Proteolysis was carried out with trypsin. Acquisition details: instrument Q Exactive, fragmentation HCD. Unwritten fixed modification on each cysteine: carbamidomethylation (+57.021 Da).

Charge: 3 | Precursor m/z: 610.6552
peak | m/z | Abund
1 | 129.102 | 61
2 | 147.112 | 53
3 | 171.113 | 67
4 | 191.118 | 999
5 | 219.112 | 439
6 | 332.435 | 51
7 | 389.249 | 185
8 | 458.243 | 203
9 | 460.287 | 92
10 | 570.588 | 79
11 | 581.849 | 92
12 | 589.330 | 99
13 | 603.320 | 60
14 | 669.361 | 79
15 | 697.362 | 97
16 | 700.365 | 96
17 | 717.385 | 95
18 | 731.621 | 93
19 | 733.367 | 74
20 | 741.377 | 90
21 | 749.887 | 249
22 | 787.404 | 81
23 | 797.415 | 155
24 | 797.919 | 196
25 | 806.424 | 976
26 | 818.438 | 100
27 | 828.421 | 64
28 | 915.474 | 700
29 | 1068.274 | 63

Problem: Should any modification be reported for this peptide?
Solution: Yes. Modification list: a diglycine remnant of ubiquitin on K14.

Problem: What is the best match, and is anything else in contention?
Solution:
1. AFLDRPSQPTQEAK(gg)K (confidence 0.99)

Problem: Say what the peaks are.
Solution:
129.102  y1-H2O
147.112  y1
191.118  a2
219.112  b2
389.249  y2
458.243  b8++
460.287  y3
589.330  y4
603.320  b5
700.365  b6
717.385  y5
741.377  y12-NH3++
749.887  y12++
787.404  b7
797.415  y13-H2O++
797.919  y13-NH3++
806.424  y13++
818.438  y6
915.474  b8

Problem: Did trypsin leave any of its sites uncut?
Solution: Zero missed sites.